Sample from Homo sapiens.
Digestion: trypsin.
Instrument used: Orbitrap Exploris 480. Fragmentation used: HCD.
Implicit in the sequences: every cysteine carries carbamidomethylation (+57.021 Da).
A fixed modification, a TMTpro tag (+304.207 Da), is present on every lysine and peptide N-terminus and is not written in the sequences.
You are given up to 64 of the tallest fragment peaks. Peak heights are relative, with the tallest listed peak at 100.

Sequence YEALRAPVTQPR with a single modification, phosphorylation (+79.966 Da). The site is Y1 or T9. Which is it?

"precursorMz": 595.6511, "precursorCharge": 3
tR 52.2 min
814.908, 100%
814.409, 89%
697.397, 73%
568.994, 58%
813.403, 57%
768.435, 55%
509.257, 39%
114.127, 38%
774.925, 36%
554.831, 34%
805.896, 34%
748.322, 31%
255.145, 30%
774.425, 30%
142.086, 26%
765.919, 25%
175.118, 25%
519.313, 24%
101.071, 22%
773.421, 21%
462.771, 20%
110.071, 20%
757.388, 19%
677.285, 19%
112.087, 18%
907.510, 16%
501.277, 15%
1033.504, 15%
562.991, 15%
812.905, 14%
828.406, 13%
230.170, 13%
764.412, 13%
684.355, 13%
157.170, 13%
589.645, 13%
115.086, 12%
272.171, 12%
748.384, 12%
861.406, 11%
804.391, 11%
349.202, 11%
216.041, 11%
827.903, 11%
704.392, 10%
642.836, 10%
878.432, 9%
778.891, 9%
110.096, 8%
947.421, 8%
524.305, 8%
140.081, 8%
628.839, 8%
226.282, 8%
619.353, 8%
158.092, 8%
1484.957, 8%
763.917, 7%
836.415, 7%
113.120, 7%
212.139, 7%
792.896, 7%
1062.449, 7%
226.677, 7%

Y1, not T9, is consistent with b_5++ at 509.257, y_6 at 697.397 and y_7 at 768.435. The site is Y1, and the peptide is written Y(+79.97)EALRAPVTQPR.

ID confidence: 99%
Peak annotations: y_6 = 697.397; y_7 = 768.435; b_5++ = 509.257; y_10++ = 554.831; b_3 = 748.322; y_2-NH3 = 255.145; y_1 = 175.118; y_9++ = 519.313; imm. Q = 101.071; y_8++ = 462.771; b_10++ = 757.388; b_2 = 677.285; imm. R-NH3 = 112.087; y_8-NH3 = 907.510; y_4 = 501.277; prec-H3PO4+++ = 562.991; b_9-H2O++ = 684.355; prec-H2O+++ = 589.645; y_2 = 272.171; b_10-H2O++ = 748.384; b_4 = 861.406; y_6++ = 349.202; imm. Y(ph) = 216.041; b_8++ = 642.836; y_11++ = 619.353; y_1-NH3 = 158.092